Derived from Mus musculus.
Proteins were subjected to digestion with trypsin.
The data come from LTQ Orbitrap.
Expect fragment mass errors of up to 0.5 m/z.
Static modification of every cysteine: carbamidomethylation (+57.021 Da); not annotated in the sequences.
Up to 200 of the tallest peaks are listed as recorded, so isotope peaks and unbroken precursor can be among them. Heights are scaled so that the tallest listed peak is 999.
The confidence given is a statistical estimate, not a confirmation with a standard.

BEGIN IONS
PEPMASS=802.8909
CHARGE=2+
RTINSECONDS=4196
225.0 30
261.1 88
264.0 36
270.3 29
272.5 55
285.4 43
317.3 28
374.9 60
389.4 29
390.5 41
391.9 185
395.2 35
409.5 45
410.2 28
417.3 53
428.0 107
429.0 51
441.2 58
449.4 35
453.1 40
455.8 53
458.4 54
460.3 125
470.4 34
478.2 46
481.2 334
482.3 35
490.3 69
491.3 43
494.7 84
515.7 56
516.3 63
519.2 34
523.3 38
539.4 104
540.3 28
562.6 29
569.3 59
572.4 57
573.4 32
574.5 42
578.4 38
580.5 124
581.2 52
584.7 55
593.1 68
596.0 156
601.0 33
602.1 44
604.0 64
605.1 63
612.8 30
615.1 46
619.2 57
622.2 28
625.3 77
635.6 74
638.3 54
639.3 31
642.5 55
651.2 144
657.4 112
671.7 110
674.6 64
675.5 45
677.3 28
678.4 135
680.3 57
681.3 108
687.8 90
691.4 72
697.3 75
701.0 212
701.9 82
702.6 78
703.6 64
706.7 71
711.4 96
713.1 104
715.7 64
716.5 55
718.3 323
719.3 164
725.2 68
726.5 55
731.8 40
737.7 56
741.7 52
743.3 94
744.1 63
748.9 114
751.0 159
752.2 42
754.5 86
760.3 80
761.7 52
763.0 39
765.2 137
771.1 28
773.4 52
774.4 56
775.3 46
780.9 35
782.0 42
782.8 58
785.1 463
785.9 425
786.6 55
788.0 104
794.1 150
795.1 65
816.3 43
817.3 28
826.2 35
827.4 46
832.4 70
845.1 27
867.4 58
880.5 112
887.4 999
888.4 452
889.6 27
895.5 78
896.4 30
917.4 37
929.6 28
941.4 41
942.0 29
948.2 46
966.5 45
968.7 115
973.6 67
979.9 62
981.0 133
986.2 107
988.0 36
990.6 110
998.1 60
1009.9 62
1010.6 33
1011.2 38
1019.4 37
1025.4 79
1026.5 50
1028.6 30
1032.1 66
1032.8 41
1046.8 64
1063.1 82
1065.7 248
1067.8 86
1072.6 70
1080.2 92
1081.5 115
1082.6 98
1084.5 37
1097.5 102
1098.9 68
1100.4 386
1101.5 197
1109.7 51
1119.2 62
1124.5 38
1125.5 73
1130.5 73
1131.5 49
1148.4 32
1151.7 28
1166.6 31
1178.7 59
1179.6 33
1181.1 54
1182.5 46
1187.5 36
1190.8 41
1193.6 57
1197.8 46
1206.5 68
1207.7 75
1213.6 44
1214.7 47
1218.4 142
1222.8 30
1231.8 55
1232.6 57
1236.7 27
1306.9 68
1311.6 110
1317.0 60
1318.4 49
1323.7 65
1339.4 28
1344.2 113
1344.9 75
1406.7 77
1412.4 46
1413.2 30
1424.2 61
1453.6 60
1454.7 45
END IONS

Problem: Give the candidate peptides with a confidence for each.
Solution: MEMINVSGYVAQEK[+6.0201] (99%)

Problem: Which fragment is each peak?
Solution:
b2	261.1
b3	391.9
y3	410.2
y4	481.2
y4 13C	482.3
y5	580.5
b5-NH3	602.1
b5	619.2
b6-NH3	701.0
b6-NH3 13C	701.9
b6	718.3
b6 13C	719.3
y6	743.3
parent-H2O++	794.1
y8	887.4
y8 13C	888.4
y9	986.2
b9	1025.4
b9 13C	1026.5
y10	1100.4
y10 13C	1101.5
b10	1124.5
y11	1213.6

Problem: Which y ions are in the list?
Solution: y3, y4, y5, y6, y8, y9, y10 and y11.

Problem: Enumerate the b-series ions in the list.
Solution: b2, b3, b5, b6, b9 and b10.

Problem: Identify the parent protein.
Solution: Lon protease homolog, mitochondrial (Lonp1, Q8CGK3), residues 642 to 655.